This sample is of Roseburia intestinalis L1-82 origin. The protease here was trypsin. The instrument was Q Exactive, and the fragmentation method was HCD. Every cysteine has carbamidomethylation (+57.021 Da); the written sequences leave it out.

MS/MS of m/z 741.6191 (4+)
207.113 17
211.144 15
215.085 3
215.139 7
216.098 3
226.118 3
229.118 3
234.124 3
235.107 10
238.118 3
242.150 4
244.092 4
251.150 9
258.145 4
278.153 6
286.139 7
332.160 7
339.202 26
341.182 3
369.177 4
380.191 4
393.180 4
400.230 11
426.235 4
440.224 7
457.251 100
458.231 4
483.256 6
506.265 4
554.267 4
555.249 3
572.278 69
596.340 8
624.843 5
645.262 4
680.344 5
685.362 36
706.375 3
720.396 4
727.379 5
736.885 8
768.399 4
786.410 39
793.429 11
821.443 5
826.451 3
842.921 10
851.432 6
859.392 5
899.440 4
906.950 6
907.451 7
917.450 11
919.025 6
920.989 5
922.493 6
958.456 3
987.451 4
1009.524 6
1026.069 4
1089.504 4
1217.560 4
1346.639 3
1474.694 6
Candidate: YAPIQSGIMVTIHAYTGDQMTLDGPQR (90%)
Elemental formula: C129H203N35O41S2
Monoisotopic mass: 2962.4317 Da
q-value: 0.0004
Organism: Roseburia intestinalis
Peak annotations: 457.251 y4 | 572.278 y5 | 786.410 y7 | 685.362 y6 | 339.202 internal PIQ | 207.113 a2 | 211.144 internal PI | 400.230 y3 | 917.450 y8 | 235.107 b2 | 596.340 internal PIQSGI | 332.160 b3 | 215.139 internal TI | 286.139 internal LDG | 440.224 y4-NH3 | 483.256 internal PIQSG | 426.235 internal PIQS | 768.399 y7-H2O | 1217.560 y11 | 242.150 internal IQ | 554.267 y5-H2O | 244.092 internal DQ | 899.440 y8-H2O | 258.145 internal SGI | 226.118 internal PQ | 706.375 b13++ | 555.249 y5-NH3 | 229.118 internal LD | 216.098 internal QS
Probably co-isolated: LHESKDLVHWNLLPSALSTTTLLDMK, charge 4, m/z 741.40; its peaks: 251.150 b2 | 278.153 y2 | 380.191 b3 | 393.180 y3 | 506.265 y4 | 720.396 y6 | 821.443 y7 | 922.493 b8 | 1009.524 y9